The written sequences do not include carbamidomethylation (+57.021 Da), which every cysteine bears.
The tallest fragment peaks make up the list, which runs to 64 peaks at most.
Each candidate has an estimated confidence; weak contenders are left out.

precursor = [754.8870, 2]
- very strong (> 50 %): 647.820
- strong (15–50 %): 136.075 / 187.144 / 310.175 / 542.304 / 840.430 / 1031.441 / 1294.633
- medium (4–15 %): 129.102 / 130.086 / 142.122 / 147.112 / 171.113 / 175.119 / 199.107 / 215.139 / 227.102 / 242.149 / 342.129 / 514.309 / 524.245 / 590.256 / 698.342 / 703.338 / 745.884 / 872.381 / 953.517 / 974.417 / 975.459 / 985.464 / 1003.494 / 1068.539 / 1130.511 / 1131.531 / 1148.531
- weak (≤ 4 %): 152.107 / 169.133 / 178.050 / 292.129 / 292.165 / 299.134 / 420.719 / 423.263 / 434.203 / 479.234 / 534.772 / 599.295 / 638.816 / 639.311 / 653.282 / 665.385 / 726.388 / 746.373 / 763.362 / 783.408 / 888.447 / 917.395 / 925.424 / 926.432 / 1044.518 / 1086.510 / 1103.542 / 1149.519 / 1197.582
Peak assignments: 147.112 = y1 +K | 310.175 = y2 +Y | 423.263 = y3 +I | 665.385 = y5 +EL | 953.517 = y7 +CK | 1068.539 = y8 +D | 534.772 = y8^2+ | 1197.582 = y9 +E | 599.295 = y9^2+ | 1294.633 = y10 +P | 647.820 = y10^2+ | 698.342 = y11^2+ +T | 215.139 = b2 +LT | 1086.510 = b9 | 129.102 = y1-H2O | 130.086 = y1-NH3 | 292.165 = y2-H2O | 638.816 = y10-H2O^2+ | 639.311 = y10-NH3^2+ | 187.144 = a2 | 745.884 = p-H2O^2+ | 746.373 = p-NH3^2+ | 171.113 = internal TP-CO | 199.107 = internal TP | 227.102 = internal PE | 342.129 = internal PED | 136.075 = imm. Y
Ranked matches:
- LTPEDCKELIYK (confidence 0.99)
Modifications: only the fixed ones
Chemical formula: C67H109N15O22S
Error: +0.1 ppm
Intensity explained: 58%
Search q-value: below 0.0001
Source protein: Small ribosomal subunit protein uS15 (A0A7M7PYN0)

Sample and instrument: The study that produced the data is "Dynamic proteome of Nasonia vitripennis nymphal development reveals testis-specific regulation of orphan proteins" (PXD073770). Taxon: Nasonia vitripennis. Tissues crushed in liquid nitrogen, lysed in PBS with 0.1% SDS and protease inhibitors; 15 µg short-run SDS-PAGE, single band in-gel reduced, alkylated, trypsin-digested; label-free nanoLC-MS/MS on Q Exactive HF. Cleavage enzyme: trypsin. The mass spectrometer used for acquisition was Q Exactive HF.